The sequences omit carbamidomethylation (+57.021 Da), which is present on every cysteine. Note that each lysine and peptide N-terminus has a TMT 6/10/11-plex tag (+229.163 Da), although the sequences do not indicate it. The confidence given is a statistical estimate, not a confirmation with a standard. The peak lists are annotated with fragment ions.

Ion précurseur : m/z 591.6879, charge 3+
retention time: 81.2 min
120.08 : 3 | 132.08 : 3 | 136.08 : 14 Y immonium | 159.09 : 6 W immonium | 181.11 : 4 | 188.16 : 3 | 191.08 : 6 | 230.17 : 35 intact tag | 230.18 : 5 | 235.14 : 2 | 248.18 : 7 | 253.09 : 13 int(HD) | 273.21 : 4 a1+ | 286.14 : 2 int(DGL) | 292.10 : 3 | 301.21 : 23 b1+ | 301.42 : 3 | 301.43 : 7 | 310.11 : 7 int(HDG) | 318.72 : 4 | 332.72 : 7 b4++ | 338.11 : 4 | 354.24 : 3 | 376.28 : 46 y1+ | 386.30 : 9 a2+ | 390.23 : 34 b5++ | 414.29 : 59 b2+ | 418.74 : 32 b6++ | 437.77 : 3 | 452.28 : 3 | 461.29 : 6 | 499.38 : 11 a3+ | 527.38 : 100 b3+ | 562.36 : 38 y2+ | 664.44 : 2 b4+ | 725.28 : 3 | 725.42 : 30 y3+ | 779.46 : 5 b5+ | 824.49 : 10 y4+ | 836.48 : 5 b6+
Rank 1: ALLHDGLVYWK (0.99)
Modifications: only the fixed ones | Chemical formula: C80[13C]8H135N17[15N]2O19 | Precursor mass error: +1.6 ppm | Cleavages seen: 10 of 10 | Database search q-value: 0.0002 | Source protein: Rho guanine nucleotide exchange factor 28 (Arhgef28, P97433) | Residues: 1083-1093 | Measured neutral mass: 1772.042 Da

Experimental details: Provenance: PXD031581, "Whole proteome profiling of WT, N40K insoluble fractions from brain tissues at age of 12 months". The biological source of the sample is Mus musculus. Insoluble proteome of hippocampus from 12-month-old wild-type and N40K transgenic mice (splicing-related Alzheimer's disease model) was profiled to find protein changes in insoluble fractions. Samples were TMT-multiplexed and fractionated by basic pH reverse-phase chromatography before LC-MS/MS. The protease here was trypsin. Mass spectrometer: Q Exactive HF. Fragmentation method: HCD.